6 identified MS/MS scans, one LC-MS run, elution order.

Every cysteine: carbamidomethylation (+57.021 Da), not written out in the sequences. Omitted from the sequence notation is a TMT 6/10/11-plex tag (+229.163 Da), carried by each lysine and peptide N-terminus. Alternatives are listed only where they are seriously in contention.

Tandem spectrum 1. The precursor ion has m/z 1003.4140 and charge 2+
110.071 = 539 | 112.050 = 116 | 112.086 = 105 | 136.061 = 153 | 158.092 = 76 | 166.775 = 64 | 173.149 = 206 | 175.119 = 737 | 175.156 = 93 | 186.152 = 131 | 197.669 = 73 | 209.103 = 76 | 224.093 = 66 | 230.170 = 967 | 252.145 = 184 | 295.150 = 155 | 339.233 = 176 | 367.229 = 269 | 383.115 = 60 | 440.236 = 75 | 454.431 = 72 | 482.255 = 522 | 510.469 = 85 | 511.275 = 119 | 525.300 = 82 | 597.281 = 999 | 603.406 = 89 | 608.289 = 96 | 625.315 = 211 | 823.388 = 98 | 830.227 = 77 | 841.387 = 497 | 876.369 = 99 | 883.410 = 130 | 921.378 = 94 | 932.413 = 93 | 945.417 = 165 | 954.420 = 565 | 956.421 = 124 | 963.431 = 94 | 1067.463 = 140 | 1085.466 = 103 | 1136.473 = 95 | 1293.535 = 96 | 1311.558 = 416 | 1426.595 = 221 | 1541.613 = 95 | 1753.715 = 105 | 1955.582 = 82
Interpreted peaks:
y1 175.119
y4 440.236
y5 511.275
y6 625.315
y8 841.387
y9 956.421
b1 367.229
b2 482.255
b3 597.281
b6 883.410
y1-NH3 158.092
y2-NH3 295.150
y6-NH3 608.289
y13-H3PO4 1311.558
y14-H3PO4 1426.595
y15-H3PO4 1541.613
b8-H3PO4 1067.463
a1 339.233
parent-H3PO4^2+ 954.420
internal-AH 209.103
imm(H) 110.071
imm(R-NH3) 112.086
tag ion 230.170
Proposed peptide: HDDGTQS(ph)DSENAGAHR [high]
Precursor error: +0.4 ppm
Protein's organism: Homo sapiens
Observed mass: 2004.813 Da

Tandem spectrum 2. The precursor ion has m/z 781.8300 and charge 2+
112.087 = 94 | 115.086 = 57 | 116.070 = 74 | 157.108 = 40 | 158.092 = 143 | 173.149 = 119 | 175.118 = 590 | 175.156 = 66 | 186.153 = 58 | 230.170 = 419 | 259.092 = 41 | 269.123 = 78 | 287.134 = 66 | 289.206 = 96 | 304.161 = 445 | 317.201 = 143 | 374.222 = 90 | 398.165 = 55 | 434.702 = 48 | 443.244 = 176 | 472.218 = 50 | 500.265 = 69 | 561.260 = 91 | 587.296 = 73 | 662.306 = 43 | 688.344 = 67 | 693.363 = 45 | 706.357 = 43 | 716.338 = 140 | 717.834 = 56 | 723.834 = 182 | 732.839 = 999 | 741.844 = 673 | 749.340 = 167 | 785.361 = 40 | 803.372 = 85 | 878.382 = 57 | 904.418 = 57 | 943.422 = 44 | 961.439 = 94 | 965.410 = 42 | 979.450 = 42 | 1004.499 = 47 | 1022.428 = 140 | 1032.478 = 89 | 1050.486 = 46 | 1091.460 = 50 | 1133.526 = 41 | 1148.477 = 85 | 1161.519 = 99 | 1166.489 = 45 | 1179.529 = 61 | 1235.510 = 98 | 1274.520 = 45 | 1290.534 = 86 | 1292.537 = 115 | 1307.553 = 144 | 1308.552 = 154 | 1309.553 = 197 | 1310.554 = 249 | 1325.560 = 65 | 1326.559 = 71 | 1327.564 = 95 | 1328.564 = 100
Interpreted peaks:
y1 175.118
y2 304.161
y5 561.260
y6 662.306
y7 749.340
y8 878.382
y9 965.410
y10 1022.428
b1 317.201
b2 374.222
y1-H2O 157.108
y1-NH3 158.092
y2-NH3 287.134
y11-H3PO4 1091.460
y12-H3PO4 1148.477
b3-H3PO4 443.244
b4-H3PO4 500.265
b5-H3PO4 587.296
b6-H3PO4 716.338
b7-H3PO4 803.372
b8-H3PO4 904.418
b9-H3PO4 961.439
b10-H3PO4 1032.478
b11-H3PO4 1161.519
a1 289.206
parent-H3PO4^2+ 732.839
internal-EE 259.092
imm(R-NH3) 112.087
tag ion 230.170
Proposed peptide: SGS(ph)GSESTGAEER [very high]
Precursor error: -0.4 ppm
Protein's organism: Homo sapiens
Observed mass: 1561.645 Da

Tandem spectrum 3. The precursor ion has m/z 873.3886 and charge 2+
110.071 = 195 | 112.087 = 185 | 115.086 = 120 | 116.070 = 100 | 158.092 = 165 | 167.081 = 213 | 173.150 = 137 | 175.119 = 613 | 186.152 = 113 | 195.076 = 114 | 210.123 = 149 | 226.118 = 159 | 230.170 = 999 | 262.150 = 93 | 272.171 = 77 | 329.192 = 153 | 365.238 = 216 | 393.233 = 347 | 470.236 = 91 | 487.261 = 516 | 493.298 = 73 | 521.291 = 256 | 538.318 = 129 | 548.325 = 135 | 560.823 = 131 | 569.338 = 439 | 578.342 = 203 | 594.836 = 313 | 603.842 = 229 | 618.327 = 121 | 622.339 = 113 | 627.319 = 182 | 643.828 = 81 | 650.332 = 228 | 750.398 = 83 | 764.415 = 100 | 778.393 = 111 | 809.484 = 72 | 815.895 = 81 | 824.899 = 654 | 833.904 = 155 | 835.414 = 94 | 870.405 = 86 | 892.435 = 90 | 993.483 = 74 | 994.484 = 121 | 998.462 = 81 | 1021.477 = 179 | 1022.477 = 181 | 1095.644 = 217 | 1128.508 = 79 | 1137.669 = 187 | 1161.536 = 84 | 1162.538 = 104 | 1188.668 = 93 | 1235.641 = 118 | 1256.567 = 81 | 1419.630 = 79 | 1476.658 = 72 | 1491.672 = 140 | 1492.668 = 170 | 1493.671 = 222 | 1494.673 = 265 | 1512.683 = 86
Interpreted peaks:
y1 175.119
y2 262.150
y4 487.261
b1 393.233
b2 521.291
b3 650.332
b4 778.393
b5 835.414
b6 892.435
b7 1021.477
y1-NH3 158.092
y4-NH3 470.236
y6-H3PO4 627.319
y9-H3PO4 870.405
y10-H3PO4 998.462
b9-H3PO4 1161.536
a1 365.238
a2 493.298
a3 622.339
a4 750.398
a7 993.483
imm(R-NH3) 112.087
tag ion 230.170
b7 iso1 1022.477
b9-H3PO4 iso1 1162.538
Proposed peptide: YQEQGGEAS(ph)PQSR [very high]
Precursor error: +0.3 ppm
Observed mass: 1744.763 Da

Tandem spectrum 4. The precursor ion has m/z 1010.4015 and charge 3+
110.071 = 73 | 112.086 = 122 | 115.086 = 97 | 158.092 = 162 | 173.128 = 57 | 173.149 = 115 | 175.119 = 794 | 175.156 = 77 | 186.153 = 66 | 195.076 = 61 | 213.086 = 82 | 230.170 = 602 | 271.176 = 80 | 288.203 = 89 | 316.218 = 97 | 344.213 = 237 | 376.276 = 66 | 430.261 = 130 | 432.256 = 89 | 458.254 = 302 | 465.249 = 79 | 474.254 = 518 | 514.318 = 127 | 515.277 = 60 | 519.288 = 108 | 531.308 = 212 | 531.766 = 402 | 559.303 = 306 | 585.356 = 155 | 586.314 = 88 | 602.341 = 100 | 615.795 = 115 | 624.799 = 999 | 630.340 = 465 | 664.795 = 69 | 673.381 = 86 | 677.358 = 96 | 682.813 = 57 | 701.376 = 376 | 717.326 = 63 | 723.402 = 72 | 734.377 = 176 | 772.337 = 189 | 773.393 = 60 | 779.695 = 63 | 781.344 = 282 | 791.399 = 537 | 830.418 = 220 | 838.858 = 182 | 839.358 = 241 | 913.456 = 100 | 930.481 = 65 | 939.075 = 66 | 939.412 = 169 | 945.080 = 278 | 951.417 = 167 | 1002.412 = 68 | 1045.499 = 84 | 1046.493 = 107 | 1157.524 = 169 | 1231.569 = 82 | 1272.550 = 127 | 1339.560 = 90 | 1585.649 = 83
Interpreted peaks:
y1 175.119
y2 288.203
y4 432.256
y5 519.288
y7 677.358
y8 734.377
y9 791.399
y10^2+ 474.254
y11^2+ 531.766
y13^2+ 624.799
b1 344.213
b2 458.254
b3 559.303
b4 630.340
b5 701.376
b6 830.418
y1-NH3 158.092
y2-NH3 271.176
y9-H2O 773.393
y10-NH3 930.481
y10-H2O^2+ 465.249
y11-NH3 1045.499
y13-NH3 1231.569
y13-H2O^2+ 615.795
y16-H3PO4^2+ 781.344
y17-H3PO4^2+ 838.858
b7-H3PO4 913.456
b9-H3PO4 1157.524
b10-H3PO4 1272.550
a1 316.218
a2 430.261
a3 531.308
a4 602.341
a5 673.381
imm(R-NH3) 112.086
tag ion 230.170
y17-H3PO4^2+ iso1 839.358
y11-NH3 iso1 1046.493
Proposed peptide: NNTAAET(ph)EDDES(ph)DGEDRGGGTSGSLR [very high]
Precursor error: +1.8 ppm
Protein's organism: Homo sapiens
Observed mass: 3028.183 Da

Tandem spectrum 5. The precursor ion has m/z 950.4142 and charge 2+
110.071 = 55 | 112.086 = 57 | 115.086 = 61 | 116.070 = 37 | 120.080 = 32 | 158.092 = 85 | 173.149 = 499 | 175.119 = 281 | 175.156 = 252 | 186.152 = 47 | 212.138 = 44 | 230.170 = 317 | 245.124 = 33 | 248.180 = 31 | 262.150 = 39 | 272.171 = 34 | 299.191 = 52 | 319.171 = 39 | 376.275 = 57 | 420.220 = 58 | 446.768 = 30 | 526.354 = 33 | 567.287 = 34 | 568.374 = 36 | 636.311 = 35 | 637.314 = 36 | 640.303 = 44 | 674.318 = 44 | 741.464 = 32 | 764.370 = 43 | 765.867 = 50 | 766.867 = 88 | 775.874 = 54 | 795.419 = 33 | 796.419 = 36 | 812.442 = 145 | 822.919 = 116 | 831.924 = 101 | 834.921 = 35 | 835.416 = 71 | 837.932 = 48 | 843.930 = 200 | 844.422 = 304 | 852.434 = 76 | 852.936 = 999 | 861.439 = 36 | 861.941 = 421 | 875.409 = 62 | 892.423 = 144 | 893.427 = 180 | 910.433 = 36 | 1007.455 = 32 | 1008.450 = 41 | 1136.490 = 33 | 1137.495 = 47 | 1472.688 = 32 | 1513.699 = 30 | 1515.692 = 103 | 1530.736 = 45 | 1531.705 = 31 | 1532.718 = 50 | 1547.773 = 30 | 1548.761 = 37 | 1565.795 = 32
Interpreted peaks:
y1 175.119
y2 262.150
y3 319.171
y4 420.220
y5 567.287
y1-NH3 158.092
y2-NH3 245.124
y6-H3PO4 636.311
y7-H3PO4 764.370
y9-H3PO4 1007.455
y10-H3PO4 1136.490
b3-H3PO4 568.374
b5-H3PO4 812.442
imm(R-NH3) 112.086
imm(F) 120.080
tag ion 230.170
Proposed peptide: S(ph)LREDQQS(ph)FTGSR [very high]
Precursor error: +0.6 ppm
Protein's organism: Homo sapiens
Observed mass: 1898.814 Da

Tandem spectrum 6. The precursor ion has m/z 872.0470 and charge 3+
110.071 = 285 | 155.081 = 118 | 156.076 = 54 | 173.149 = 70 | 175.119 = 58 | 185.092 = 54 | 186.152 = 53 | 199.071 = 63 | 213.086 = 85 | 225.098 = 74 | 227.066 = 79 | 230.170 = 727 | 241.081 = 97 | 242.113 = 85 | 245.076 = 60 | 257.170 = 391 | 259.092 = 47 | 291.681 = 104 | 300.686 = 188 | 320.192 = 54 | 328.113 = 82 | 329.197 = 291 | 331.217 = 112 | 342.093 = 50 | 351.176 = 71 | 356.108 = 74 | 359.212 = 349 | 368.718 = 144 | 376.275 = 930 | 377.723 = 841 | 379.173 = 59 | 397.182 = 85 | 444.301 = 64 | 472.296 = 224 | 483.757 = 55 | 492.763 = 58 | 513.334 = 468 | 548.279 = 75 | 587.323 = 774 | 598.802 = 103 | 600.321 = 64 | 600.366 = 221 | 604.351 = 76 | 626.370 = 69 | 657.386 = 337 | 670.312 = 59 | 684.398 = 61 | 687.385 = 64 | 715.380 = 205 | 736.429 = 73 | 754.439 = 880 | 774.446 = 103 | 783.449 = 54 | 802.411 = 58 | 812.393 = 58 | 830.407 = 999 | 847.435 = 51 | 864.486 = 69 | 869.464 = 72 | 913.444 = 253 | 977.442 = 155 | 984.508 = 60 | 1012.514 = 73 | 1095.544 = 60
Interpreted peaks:
y1 376.275
y2 513.334
y2^2+ 257.170
y3 600.366
y3^2+ 300.686
y4 657.386
y4^2+ 329.197
y5 754.439
y5^2+ 377.723
y6 869.464
b1 359.212
b2 472.296
b3 587.323
b4 715.380
b5 830.407
b6 977.442
y3-H2O^2+ 291.681
y4-H2O^2+ 320.192
y5-H2O 736.429
y5-H2O^2+ 368.718
b5-H2O 812.393
b6-CH4SO 913.444
b7-CH4SO 1012.514
a1 331.217
a2 444.301
a4 687.385
a5 802.411
internal-PG 155.081
internal-DP-CO 185.092
internal-DP 213.086
internal-SH 225.098
internal-ED-H2O 227.066
internal-PGS 242.113
internal-ED 245.076
internal-DDP 328.113
internal-PGSH 379.173
imm(H) 110.071
tag ion 230.170
Proposed peptide: ELDQDM(ox)VT(ph)EDEDDPGSHK [very high]
Precursor error: -0.1 ppm
Protein's organism: Homo sapiens
Observed mass: 2613.119 Da

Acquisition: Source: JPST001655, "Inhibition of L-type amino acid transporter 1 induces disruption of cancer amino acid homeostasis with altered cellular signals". Species: Homo sapiens. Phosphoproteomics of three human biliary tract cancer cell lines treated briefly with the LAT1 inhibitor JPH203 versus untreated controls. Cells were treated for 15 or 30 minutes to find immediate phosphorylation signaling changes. Sample details: material: biliary tract cancer cells; strain: KKU-100; time: 15 min; extract: Fe(III)-IMAC phosphopeptide enrichment. The proteins underwent trypsin digestion. Instrument used: Q Exactive.